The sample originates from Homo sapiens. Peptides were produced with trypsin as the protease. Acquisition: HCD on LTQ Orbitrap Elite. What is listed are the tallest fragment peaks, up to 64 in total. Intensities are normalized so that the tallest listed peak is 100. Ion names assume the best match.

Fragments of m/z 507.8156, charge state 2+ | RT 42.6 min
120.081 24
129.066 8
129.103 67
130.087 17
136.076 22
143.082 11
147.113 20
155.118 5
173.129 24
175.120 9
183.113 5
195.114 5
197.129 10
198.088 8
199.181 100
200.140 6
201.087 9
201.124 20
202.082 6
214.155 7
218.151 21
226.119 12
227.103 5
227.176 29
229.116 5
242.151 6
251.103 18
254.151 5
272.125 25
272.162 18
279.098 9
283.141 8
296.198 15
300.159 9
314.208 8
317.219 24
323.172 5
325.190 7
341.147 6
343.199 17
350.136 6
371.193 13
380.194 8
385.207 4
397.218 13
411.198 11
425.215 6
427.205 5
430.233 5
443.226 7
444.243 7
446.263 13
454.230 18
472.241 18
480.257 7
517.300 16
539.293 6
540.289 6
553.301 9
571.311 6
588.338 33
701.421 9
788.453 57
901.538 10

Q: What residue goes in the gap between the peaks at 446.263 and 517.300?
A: The spacing of 71.037 matches alanine (A), whose residue mass is 71.037.

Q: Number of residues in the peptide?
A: Residues: 10.

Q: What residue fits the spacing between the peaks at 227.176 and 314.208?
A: Observed 87.032, residue mass 87.032, matched to serine (S).

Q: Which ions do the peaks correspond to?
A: y1 +K = 147.113, y2 +A = 218.151, y3 +V = 317.219, y4 +E = 446.263, y5 +A = 517.300, y6 +A = 588.338, y7 +I = 701.421, y8 +S = 788.453, y9 +L = 901.538, b2 +IL = 227.176, b3 +S = 314.208, y1-H2O = 129.103, y1-NH3 = 130.087, y2-H2O = 200.140, y2-NH3 = 201.124, y6-NH3 = 571.311, b3-H2O = 296.198, a2 = 199.181, internal AA = 143.082, internal AE = 201.087, internal SIA-H2O = 254.151, internal AAE = 272.125, internal SIA = 272.162, internal AEV = 300.159, internal SIAA = 343.199, internal AAEV = 371.193, internal IAAE = 385.207

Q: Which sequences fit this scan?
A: ILSIAAEVAK, probability 99%